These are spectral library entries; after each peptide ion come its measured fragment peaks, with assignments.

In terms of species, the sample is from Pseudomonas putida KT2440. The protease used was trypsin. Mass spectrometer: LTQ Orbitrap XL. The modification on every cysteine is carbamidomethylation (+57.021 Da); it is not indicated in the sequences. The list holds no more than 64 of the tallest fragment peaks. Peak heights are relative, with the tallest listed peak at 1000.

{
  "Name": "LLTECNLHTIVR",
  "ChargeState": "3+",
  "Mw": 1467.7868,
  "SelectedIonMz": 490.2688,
  "ms2": [[199.180, 1000, "a2"], [621.815, 630, "y10²⁺"], [625.376, 546, "y5"], [506.772, 385, "y8²⁺"], [488.318, 335, "y4"], [110.071, 307, "imm. H"], [175.119, 262, "y1"], [203.102, 213, "TE-CO internal"], [1012.539, 203, "y8"], [227.175, 161, "b2"], [562.282, 137, "y9-H2O²⁺"], [626.808, 128], [231.097, 116, "TE internal"], [571.294, 114, "y9²⁺"], [613.306, 108, "y10-NH3²⁺"], [852.503, 95, "y7"], [720.879, 80], [187.144, 79], [133.043, 78, "imm. C(cam)"], [274.187, 74, "y2"], [129.101, 72], [301.187, 68], [738.463, 35, "y6"], [678.355, 35, "y11²⁺"], [387.268, 33, "y3"]]
}
Probability correct: 99%

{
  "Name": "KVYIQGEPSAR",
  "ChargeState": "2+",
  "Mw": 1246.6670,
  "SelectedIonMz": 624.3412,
  "ms2": [[129.102, 1000], [616.320, 949], [1020.510, 669, "y9"], [744.364, 468, "y7"], [175.119, 459, "y1"], [430.240, 278, "y4"], [857.443, 264, "y8"], [606.301, 251], [171.149, 250], [562.295, 154], [1119.576, 128, "y10"], [136.075, 95, "imm. Y"], [199.143, 94], [495.770, 91], [595.315, 89], [463.231, 42], [228.169, 40, "b2"]]
}
Probability correct: 99%